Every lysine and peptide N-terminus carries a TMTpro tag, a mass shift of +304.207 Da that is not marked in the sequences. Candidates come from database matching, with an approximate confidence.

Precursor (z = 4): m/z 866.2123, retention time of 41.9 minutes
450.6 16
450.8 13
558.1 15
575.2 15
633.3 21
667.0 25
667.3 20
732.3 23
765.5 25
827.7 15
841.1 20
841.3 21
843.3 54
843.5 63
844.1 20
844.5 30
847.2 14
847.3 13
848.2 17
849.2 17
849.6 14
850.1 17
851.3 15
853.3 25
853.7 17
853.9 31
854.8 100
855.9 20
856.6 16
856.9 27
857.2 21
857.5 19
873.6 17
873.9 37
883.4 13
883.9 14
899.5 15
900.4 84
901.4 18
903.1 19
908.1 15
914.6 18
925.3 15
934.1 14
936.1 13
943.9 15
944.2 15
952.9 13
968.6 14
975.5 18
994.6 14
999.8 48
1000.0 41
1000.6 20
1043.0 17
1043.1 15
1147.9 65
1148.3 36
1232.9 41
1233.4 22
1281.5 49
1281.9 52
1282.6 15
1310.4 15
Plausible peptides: {"GLTGPIGPP(ox)GPAGAPGDKGESGPSGPAGPTGAR": 0.35}
Fragment annotation: y6 558.1 | b4 633.3 | y19³⁺ 667.3 | b6 843.5 | y10-NH3 853.3 | y26³⁺ 854.8 | y27³⁺ 873.9 | b7 900.4 | b7+i 901.4 | y19²⁺ 999.8 | y23²⁺ 1147.9 | y25²⁺ 1232.9 | y26²⁺ 1281.9 | y27²⁺ 1310.4

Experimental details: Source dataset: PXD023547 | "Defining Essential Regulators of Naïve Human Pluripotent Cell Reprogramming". Species of origin: Homo sapiens. Experimental condition: material: pluripotent stem cell chromatin; extract: anti-PCGF3+5 chromatin immunoprecipitation (RIME). The proteins underwent trypsin digestion. Acquired on Orbitrap Fusion Lumos with CID. The fragment scans are low resolution (about ±0.5 m/z).